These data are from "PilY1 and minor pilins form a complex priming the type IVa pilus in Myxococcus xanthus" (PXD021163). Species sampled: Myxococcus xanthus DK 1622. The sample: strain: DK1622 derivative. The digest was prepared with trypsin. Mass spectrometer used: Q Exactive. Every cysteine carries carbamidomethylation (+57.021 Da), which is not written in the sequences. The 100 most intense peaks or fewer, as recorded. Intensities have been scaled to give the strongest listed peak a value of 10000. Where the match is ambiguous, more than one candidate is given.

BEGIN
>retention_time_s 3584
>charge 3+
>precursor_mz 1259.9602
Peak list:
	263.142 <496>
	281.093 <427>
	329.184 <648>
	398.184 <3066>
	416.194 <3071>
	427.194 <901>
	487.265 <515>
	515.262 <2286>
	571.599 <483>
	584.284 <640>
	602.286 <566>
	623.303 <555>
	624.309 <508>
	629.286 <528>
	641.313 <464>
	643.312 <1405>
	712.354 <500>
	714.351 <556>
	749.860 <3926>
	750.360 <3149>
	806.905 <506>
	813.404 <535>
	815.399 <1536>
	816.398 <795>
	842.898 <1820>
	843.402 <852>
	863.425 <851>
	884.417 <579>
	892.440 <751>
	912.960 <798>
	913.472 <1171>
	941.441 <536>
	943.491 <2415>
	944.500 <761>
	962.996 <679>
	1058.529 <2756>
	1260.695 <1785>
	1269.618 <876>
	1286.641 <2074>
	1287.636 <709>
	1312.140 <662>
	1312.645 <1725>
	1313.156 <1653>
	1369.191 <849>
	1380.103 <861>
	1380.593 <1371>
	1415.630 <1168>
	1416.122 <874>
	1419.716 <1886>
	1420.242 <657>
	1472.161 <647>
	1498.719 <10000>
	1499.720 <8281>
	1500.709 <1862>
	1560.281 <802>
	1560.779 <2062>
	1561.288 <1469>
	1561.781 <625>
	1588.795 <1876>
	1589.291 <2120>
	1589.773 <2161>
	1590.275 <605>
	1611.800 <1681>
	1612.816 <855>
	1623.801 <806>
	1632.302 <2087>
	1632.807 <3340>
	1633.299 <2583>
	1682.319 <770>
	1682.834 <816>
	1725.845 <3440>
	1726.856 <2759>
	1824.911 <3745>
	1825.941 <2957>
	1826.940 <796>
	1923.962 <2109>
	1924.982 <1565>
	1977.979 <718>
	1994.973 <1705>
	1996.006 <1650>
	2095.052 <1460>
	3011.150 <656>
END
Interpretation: WTQVSGPNATISGADQAVAVVNLPDLDDKTASFSFR - high
Formula: C166H257N45O56 | Calculated monoisotopic mass: 3776.8646 Da | Precursor mass error: -1.5 ppm | Explained intensity: 70% | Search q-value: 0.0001 | From protein: Peptidase, M36 (Fungalysin) family (MXAN_3564, Q1D6G9) | Position in protein: 1691-1726 | Protein's organism: Myxococcus xanthus | Precursor neutral mass: 3776.859 Da | Order taken from the database: W1-Q3, P7-A9, T10-I11, S12-A19, P24-D25, L26-D27, S32-R36
Annotation: internal TQV = 329.184, b3-H2O+ = 398.184, b3+ = 416.194, a4+ = 487.265, b4+ = 515.262, b5-H2O+ = 584.284, b5+ = 602.286, b6-H2O+ = 641.313, y5+ = 643.312, y6+ = 714.351, y13++ = 749.860, y13++ 13C = 750.360, y7+ = 815.399, y7+ 13C = 816.398, y15++ = 863.425, y16++ = 912.960, b9+ = 941.441, y8+ = 943.491, y8+ 13C = 944.500, y9+ = 1058.529, y11-NH3+ = 1269.618, y11+ = 1286.641, y11+ 13C = 1287.636, y25++ = 1312.140, y25++ 13C = 1312.645, y25++ 13C2 = 1313.156, y13+ = 1498.719, y13+ 13C = 1499.720, y30++ = 1560.281, y30++ 13C = 1560.779, y30++ 13C2 = 1561.288, y30++ 13C3 = 1561.781, y31++ = 1588.795, y31++ 13C = 1589.291, y14+ = 1611.800, y14+ 13C = 1612.816, y32-NH3++ = 1623.801, y32++ = 1632.302, y32++ 13C = 1632.807, y32++ 13C2 = 1633.299, y15+ = 1725.845, y15+ 13C = 1726.856, y16+ = 1824.911, y17+ = 1923.962, y18-NH3+ = 1977.979